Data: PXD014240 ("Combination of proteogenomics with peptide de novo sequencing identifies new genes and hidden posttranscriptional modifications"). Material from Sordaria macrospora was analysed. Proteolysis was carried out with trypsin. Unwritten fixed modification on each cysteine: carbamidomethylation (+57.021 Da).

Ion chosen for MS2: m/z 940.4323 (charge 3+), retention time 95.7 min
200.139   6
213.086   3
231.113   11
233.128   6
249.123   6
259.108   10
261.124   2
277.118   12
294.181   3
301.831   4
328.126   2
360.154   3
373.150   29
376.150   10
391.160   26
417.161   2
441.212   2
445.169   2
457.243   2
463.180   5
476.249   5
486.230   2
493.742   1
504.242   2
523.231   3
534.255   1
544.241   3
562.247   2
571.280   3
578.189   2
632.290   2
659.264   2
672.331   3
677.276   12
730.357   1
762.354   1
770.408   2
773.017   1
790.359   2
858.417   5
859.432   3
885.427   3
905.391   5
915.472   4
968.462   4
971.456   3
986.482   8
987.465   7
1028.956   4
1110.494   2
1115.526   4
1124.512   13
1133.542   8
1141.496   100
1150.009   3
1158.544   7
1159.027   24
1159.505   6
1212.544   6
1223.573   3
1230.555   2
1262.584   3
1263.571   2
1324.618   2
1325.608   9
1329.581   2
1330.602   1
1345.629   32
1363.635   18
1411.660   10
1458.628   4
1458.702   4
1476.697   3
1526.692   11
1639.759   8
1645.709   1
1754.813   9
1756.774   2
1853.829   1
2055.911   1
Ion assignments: y2 +FK = 294.181 | y3 +Y = 457.243 | y4 +N = 571.280 | y5 +T = 672.331 | y6 +W = 858.417 | y7 +E = 987.465 | y8 +H = 1124.512 | y9 +V = 1223.573 | y10 +T = 1324.618 | y11 +S = 1411.660 | y12 +D = 1526.692 | y13 +I = 1639.759 | y14 +D = 1754.813 | y17 +DSV = 2055.911 | y19^2+ +PY = 1158.544 | y22^2+ +FNI = 1345.629 | b2 +EF = 277.118 | b3 +N = 391.160 | b4 +I = 504.242 | b21^2+ = 1263.571 | y19-NH3^2+ = 1150.009 | b2-H2O = 259.108 | b3-H2O = 373.150 | b4-H2O = 486.230 | a2 = 249.123 | a4 = 476.249 | internal PYD = 376.150 | internal DSVD = 417.161 | internal PYDS = 463.180 | internal PYDSV = 562.247 | internal PYDSVD = 677.276
Call: EFNIPYDSVDIDSTVHEWTNYFK 99%
PTMs: none
Calculated mass: 2818.2762 Da
Precursor error: -0.4 ppm
Share of listed intensity explained: 45%
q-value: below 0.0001
Protein: Galactokinase (SMACR_03772, A0A8S8ZGU7)